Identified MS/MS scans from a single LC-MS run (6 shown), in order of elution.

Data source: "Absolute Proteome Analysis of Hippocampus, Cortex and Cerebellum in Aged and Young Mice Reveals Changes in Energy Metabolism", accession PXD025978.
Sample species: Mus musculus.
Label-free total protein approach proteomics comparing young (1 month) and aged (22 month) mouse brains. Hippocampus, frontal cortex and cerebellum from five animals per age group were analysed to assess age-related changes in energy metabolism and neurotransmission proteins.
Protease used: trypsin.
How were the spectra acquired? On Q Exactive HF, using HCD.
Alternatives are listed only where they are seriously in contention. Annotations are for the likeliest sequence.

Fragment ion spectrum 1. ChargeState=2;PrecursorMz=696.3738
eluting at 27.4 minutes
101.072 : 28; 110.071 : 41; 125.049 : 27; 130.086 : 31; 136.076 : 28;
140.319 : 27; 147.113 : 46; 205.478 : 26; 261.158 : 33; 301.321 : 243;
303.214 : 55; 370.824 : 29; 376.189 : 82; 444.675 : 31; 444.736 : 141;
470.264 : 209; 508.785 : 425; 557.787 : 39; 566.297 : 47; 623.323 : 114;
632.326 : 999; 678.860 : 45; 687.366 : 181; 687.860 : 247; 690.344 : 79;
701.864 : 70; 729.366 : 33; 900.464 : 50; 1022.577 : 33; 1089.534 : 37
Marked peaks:
  147.113 y1+
  303.214 y2+
  508.785 y9++
  566.297 y10++
  261.158 b2+
  376.189 b3+
  1089.534 b10+
  623.323 b11++
  130.086 y1-NH3+
  900.464 y8-NH3+
  557.787 y10-NH3++
  687.366 precursor-H2O++
  687.860 precursor-NH3++
  101.072 imm. Q
Peptide: LFDVGGQRSERK, high, 90%
Source protein: Guanine nucleotide-binding protein G(o) subunit alpha (Gnao1, P18872)

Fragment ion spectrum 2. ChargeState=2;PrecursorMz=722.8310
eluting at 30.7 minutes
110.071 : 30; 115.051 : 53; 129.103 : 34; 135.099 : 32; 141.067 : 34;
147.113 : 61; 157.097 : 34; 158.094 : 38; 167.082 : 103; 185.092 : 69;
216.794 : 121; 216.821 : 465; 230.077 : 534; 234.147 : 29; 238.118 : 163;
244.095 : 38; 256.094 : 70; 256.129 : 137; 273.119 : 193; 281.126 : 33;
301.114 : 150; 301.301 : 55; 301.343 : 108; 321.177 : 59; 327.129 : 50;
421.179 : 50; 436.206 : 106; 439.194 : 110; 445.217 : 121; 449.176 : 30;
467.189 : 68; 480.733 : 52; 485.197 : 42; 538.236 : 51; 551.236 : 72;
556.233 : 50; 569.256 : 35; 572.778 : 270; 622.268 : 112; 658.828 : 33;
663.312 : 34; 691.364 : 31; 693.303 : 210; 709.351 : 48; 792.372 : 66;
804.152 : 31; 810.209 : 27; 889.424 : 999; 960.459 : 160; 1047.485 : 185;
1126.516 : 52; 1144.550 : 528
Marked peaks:
  147.113 y1+
  234.147 y2+
  321.177 y3+
  436.206 y4+
  551.236 y5+
  622.268 y6+
  693.303 y7+
  792.372 y8+
  889.424 y9+
  445.217 y9++
  960.459 y10+
  480.733 y10++
  1047.485 y11+
  1144.550 y12+
  572.778 y12++
  115.051 b2+
  230.077 b3+
  301.114 b4+
  485.197 b6+
  556.233 b7+
  129.103 y1-H2O+
  467.189 b6-H2O+
  273.119 a4+
  157.097 PS-CO internal
  167.082 PS-H2O internal
  185.092 PS internal
  238.118 APS-H2O internal
  244.095 GDA internal
  256.129 APS internal
  569.256 PVAADD internal
Peptide: GGDAPSAPVAADDSSK, very high, 99%
Source protein: Testis-specific Y-encoded-like protein 4 (Tspyl4, Q8VD63)

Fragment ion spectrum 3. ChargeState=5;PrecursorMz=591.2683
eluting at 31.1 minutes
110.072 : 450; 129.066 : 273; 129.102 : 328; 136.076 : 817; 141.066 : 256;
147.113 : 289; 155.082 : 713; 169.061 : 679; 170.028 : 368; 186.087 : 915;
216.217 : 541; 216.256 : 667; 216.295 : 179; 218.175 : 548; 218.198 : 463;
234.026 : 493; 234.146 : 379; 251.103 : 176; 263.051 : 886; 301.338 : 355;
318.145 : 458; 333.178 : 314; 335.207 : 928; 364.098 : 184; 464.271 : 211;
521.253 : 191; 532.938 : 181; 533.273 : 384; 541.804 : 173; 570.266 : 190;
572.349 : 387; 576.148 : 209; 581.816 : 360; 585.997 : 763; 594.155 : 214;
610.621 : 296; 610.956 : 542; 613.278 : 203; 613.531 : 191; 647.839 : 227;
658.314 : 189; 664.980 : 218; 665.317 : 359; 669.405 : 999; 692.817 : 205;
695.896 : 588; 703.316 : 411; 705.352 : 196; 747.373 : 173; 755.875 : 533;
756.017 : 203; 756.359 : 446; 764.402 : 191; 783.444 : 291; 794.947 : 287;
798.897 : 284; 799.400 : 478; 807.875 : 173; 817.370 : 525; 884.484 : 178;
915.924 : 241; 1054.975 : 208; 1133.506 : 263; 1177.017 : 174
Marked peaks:
  147.113 y1+
  234.146 y2+
  521.253 y5+
  658.314 y6+
  807.875 y15++
  610.621 y17+++
  664.980 y18+++
  703.316 y19+++
  1133.506 y21++
  756.017 y21+++
  1177.017 y22++
  817.370 y23+++
  186.087 b2+
  129.102 y1-H2O+
  169.061 b2-NH3+
  318.145 PGY internal
  110.072 imm. H
  136.076 imm. Y
  610.956 y17+++ 13C
  665.317 y18+++ 13C
Peptide: GQPGYPSSADYSQSSRAPSAYHHASESK, high, 90%
Source protein: Protein bassoon (Bsn, O88737)

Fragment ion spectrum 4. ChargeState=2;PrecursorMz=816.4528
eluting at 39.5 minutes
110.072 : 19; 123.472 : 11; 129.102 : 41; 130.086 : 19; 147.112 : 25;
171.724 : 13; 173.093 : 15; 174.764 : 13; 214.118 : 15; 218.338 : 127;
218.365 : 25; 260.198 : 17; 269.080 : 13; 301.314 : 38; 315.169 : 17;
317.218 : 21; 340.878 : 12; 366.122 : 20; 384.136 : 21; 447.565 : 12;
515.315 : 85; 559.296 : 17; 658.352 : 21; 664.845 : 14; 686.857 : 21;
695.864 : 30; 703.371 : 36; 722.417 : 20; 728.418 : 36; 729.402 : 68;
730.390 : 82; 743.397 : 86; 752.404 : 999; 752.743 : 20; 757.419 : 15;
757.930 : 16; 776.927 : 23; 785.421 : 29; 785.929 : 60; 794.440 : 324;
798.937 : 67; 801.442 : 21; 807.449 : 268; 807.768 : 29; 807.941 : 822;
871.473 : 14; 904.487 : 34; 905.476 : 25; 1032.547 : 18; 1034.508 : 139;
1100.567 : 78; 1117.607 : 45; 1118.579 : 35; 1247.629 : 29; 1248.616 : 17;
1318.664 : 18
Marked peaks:
  147.112 y1+
  260.198 y2+
  317.218 y3+
  515.315 y5+
  904.487 y10+
  722.417 y15++
  728.418 b7+
  559.296 b12++
  658.352 b14++
  686.857 b15++
  743.397 b16++
  129.102 y1-H2O+
  130.086 y1-NH3+
  757.419 y16-NH3++
  1100.567 b12-NH3+
  807.449 precursor-H2O++
  807.941 precursor-NH3++
Peptide: TSGLRGRGGAGFPTGLK, high, 90%
Source protein: NADH dehydrogenase [ubiquinone] flavoprotein 1, mitochondrial (Ndufv1, Q91YT0)

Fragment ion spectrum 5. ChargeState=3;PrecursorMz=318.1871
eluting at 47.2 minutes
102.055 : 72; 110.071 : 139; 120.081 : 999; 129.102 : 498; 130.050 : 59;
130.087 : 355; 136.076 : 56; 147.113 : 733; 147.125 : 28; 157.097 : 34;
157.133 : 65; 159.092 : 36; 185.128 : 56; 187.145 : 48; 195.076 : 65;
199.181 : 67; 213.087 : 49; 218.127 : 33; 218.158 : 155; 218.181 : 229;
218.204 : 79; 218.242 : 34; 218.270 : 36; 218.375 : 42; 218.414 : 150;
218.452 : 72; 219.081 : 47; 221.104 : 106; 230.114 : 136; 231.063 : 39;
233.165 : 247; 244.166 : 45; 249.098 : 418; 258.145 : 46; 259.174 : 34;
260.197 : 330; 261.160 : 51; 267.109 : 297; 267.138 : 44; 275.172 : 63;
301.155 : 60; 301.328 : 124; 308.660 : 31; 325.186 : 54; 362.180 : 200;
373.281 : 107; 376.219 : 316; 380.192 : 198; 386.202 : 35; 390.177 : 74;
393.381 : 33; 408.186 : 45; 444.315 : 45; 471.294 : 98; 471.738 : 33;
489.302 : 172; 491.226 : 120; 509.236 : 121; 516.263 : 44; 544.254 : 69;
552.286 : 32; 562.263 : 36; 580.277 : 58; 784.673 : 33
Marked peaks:
  147.113 y1+
  260.197 y2+
  373.281 y3+
  187.145 y3++
  444.315 y4+
  275.172 y7+++
  267.109 b2+
  380.192 b3+
  509.236 b4+
  580.277 b5+
  129.102 y1-H2O+
  130.087 y1-NH3+
  249.098 b2-H2O+
  362.180 b3-H2O+
  491.226 b4-H2O+
  562.263 b5-H2O+
  102.055 a1+
  110.071 imm. H
Peptide: EHLEALLK, very high, 99%
Source protein: Conserved oligomeric Golgi complex subunit 6 (Cog6, Q8R3I3)

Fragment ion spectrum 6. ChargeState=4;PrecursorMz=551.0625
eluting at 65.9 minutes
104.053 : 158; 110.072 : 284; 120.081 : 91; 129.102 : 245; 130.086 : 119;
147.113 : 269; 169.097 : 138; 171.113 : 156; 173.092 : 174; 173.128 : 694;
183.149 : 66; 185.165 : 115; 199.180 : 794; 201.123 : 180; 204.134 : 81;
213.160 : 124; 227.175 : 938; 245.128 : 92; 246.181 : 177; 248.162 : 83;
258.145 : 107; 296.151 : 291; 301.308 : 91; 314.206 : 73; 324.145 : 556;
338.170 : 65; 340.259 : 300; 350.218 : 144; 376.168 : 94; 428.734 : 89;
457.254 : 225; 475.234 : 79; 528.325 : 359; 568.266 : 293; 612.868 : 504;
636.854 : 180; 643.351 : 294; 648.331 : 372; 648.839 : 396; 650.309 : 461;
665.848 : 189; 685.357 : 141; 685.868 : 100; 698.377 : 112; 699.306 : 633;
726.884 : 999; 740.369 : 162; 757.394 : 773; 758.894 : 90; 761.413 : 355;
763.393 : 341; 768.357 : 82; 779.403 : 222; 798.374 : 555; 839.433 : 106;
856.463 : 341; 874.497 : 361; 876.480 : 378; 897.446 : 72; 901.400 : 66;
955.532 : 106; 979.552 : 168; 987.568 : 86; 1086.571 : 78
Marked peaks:
  147.113 y1+
  246.181 y2+
  612.868 y11++
  213.160 b2+
  350.218 b3+
  779.403 b7+
  129.102 y1-H2O+
  130.086 y1-NH3+
  685.868 b13-NH3++
  185.165 a2+
  110.072 imm. H
Peptide: VLHVSENPTPLTVRVSPEVK, high, 90%
Source protein: Leucine-rich repeat-containing protein 47 (Lrrc47, Q505F5)
Probably co-isolated: HWPFMVVNDAGRPK, charge 3, m/z 551.95; its peaks: b2+ 324.145, y5+ 528.325, b4+ 568.266, y6+ 643.351, b5+ 699.306, y7+ 757.394, b6+ 798.374, y8+ 856.463, b7+ 897.446, y9+ 955.532, y10+ 1086.571